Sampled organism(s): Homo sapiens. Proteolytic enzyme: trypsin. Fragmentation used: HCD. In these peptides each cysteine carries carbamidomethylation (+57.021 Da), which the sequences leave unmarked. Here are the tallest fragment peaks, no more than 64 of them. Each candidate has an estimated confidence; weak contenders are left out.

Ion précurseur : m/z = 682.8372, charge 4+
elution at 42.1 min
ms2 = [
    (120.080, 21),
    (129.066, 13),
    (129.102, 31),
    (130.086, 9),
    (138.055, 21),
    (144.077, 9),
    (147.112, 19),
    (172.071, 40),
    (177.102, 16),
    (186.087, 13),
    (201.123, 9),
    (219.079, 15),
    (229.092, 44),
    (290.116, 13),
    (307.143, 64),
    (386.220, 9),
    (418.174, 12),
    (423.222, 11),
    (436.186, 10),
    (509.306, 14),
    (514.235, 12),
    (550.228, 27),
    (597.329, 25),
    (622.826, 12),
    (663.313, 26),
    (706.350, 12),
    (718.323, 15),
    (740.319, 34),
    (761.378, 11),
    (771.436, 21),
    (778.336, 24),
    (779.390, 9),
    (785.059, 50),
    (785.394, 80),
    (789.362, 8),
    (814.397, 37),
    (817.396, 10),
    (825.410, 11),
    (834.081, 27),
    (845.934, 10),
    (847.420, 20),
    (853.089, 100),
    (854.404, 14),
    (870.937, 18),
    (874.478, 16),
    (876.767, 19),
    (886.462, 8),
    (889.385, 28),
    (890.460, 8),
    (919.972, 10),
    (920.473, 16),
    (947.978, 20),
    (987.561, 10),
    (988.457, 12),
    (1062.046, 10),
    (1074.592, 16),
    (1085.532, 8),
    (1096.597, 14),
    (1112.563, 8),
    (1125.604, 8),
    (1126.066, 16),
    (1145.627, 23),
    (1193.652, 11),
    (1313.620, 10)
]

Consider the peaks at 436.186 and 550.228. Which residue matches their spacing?
The peaks are 114.042 apart, matching asparagine (N) with residue mass 114.043.

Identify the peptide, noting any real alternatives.
(+43.01)-GAGFANRGDVLTGRPFYKDINECK - almost certain

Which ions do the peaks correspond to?
Imm-F	120.080
AG internal	129.066
y1-H2O	129.102
y1-NH3	130.086
a2	144.077
y1	147.112
b2	172.071
AN internal	186.087
b3	229.092
y2-NH3	290.116
y2	307.143
y3-H2O	418.174
y3	436.186
y4	550.228
y5	663.313
y19(3+)	761.378
y6	778.336
y20(3+)	785.059
y20(3+) isotope	785.394
y13(2+)	814.397
y21(3+)	834.081
y22(3+)	853.089
y14(2+)	870.937
y23(3+)	876.767
b9	889.385
y15(2+)	920.473
b10	988.457
y10	1313.620

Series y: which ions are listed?
y1, y2, y3, y4, y5, y6, y10, y13, y14, y15, y19, y20, y21, y22 and y23.

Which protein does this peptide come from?
Fibrillin-2 (FBN2, P35556), residues 1055 to 1078.